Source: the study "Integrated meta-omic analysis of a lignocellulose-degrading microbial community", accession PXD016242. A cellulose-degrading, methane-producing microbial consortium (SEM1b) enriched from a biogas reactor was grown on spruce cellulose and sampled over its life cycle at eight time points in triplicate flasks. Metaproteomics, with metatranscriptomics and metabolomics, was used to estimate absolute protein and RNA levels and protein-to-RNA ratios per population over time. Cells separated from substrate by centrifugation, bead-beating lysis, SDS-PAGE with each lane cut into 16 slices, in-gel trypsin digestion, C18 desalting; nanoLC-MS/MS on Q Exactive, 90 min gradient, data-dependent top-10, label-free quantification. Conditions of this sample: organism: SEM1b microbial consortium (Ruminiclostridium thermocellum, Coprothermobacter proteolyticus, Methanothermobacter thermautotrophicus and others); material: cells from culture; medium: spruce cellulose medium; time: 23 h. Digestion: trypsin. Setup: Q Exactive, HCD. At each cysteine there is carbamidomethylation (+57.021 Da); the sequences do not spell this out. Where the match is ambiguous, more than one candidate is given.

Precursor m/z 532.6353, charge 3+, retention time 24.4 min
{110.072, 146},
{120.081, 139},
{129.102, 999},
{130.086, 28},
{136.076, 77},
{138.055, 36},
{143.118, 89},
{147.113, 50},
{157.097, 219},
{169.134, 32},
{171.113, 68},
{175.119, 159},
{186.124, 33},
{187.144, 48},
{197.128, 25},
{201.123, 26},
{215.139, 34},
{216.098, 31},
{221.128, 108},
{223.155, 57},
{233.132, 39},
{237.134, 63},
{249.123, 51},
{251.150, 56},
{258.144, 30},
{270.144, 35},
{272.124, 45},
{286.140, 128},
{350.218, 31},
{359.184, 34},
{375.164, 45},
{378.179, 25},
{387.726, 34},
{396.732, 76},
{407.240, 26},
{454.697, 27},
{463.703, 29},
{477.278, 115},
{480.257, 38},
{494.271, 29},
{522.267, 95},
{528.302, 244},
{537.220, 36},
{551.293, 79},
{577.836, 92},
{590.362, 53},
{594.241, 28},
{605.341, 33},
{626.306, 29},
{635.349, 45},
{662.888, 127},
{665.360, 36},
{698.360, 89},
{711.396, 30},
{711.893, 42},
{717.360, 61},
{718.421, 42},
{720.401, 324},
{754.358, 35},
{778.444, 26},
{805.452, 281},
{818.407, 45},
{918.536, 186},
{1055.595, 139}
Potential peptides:
#1 GVDGLVHISQISSKR	99%
Monoisotopic mass: 1594.8791 Da
Error: +3.1 ppm
Intensity explained: 69%
Source protein: 4-hydroxy-3-methylbut-2-enyl diphosphate reductase (ispH, A3DDC0)
Measured neutral mass: 1594.884 Da
Residues whose order the peaks leave open: G1-V2, G4-L5, S12-K14
Assigned peaks:
110.07 → immonium H
129.10 → a2
143.12 → GL-CO internal
157.10 → b2
171.11 → GL internal
175.12 → y1
201.12 → IS internal
216.10 → SQ internal
223.16 → HI-CO internal
237.13 → VH internal
251.15 → HI internal
272.12 → b3
286.14 → DGL internal
350.22 → LVH internal
407.24 → GLVH internal
477.28 → y4
528.30 → y9^2+
577.84 → y10^2+
590.36 → y5
662.89 → y12^2+
711.40 → b14^2+
711.89 → y13-NH3^2+
718.42 → y6
720.40 → y13^2+
805.45 → y7
918.54 → y8
1055.60 → y9